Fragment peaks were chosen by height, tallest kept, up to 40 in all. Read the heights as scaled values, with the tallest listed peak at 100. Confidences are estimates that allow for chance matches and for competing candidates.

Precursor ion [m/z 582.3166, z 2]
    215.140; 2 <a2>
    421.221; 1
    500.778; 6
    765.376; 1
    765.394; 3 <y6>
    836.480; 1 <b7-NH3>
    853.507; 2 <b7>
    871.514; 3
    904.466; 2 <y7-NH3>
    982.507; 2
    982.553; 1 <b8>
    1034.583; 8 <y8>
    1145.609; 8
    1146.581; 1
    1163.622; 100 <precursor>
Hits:
#1 ELRGLQREY - 90%
Theoretical neutral mass: 1162.6095 Da
Precursor error: +7.9 ppm
Explained intensity: 84%
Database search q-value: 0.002
Measured neutral mass: 1162.619 Da
Order not fixed by the main ion series: L2-R3, G4-R7

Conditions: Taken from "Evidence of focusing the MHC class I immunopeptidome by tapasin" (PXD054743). Organism of origin: Homo sapiens. The study asks whether the peptide-editing chaperone tapasin focuses the MHC class I peptide repertoire toward high-affinity ligands. MHC class I peptides were eluted from 721.220 cells engineered to express tapasin and one of three closely related allomorphs: HLA-B*44:02 (tapasin dependent), HLA-B*44:05 (tapasin independent) or HLA-B*44:05 W147A (tapasin dependent). The peptides of each line were fractionated into pools and analysed by mass spectrometry. Conditions of this sample: strain: LCL 721.220; material: B-lymphoblast cell line; genotype: HLA-B*44:02 with tapasin; extract: MHC class I immunoaffinity purified peptides, acid eluted; fraction: 5. The peptides were not produced by a protease digestion step. Instrument used: TripleTOF 5600.